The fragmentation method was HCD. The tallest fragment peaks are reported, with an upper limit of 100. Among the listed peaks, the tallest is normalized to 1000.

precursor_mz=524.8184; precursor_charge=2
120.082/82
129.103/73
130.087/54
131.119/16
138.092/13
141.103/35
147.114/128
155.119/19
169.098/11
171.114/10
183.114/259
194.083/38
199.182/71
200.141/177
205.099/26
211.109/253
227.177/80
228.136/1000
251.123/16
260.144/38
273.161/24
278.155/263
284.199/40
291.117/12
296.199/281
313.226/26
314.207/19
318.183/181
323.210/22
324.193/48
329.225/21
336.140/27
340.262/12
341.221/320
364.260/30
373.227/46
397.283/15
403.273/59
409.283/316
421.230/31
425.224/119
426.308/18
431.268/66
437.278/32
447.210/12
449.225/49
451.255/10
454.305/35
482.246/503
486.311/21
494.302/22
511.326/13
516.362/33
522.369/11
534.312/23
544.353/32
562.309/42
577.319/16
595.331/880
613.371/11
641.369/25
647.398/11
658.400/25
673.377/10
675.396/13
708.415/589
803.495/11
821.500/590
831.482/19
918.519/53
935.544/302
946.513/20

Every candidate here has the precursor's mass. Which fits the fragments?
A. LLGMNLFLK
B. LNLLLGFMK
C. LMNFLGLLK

The answer is B, LNLLLGFMK.

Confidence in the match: very high
Annotation:
| m/z | ion |
|---|---|
| 120.082 | imm. F |
| 129.103 | y(1)-H2O |
| 130.087 | y(1)-NH3 |
| 147.114 | y(1) |
| 171.114 | int. LG |
| 199.182 | int. LL-CO |
| 200.141 | a(2) |
| 205.099 | int. GF |
| 211.109 | b(2)-NH3 |
| 227.177 | int. LL |
| 228.136 | b(2) |
| 260.144 | y(2)-H2O |
| 278.155 | y(2) |
| 284.199 | int. LLG |
| 313.226 | a(3) |
| 318.183 | int. LGF |
| 323.210 | b(3)-H2O |
| 324.193 | b(3)-NH3 |
| 336.140 | int. GFM |
| 340.262 | int. LLL |
| 341.221 | b(3) |
| 397.283 | int. LLLG |
| 425.224 | y(3) |
| 426.308 | a(4) |
| 431.268 | int. LLGF |
| 437.278 | b(4)-NH3 |
| 449.225 | int. LGFM |
| 454.305 | b(4) |
| 482.246 | y(4) |
| 595.331 | y(5) |
| 708.415 | y(6) |
| 821.500 | y(7) |
| 918.519 | y(8)-NH3 |
| 935.544 | y(8) |